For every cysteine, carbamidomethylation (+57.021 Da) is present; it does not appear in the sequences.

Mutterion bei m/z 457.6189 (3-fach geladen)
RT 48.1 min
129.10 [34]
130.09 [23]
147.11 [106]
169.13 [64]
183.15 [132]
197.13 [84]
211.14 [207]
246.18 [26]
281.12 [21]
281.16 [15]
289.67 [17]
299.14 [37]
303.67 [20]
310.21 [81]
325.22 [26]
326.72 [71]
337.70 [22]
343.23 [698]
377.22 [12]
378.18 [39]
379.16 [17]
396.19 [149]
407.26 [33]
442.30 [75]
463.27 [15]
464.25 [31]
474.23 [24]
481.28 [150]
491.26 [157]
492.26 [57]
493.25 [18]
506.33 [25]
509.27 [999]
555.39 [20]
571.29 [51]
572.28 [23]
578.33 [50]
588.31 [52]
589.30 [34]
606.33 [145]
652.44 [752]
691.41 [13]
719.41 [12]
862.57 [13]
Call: LPPSNPLPLVPVK
Assignment confidence: almost certain
Calculated monoisotopic mass: 1369.8333 Da; Mass error: +1.1 ppm; Share of listed intensity explained: 93%; Cleavages seen: 9 of 12; Protein's organism: Homo sapiens; Observed mass: 1369.835 Da; Residues the ladder does not order: L1-P2, P3-N5
Assignments: 509.27 [b(5)+], 652.44 [y(6)+], 343.23 [y(3)+], 211.14 [b(2)+], 491.26 [b(5)-H2O+], 481.28 [a(5)+], 396.19 [internal PPSN], 606.33 [b(6)+], 183.15 [a(2)+], 147.11 [y(1)+], 197.13 [internal VP], 310.21 [internal PLV], 442.30 [y(4)+], 326.72 [y(6)++], 169.13 [internal VP-CO], 588.31 [b(6)-H2O+], 578.33 [a(6)+], 299.14 [internal PSN], 589.30 [b(6)-NH3+], 129.10 [y(1)-H2O+], 407.26 [internal PLVP], 246.18 [y(2)+], 325.22 [y(3)-H2O+], 506.33 [internal PLVPV], 130.09 [y(1)-NH3+], 281.12 [internal PSN-H2O], 555.39 [y(5)+], 691.41 [a(7)+], 862.57 [y(8)+], 719.41 [b(7)+], 377.22 [b(4)-H2O+]

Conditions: organism=Homo sapiens. Digest: trypsin. The fragments were produced by HCD.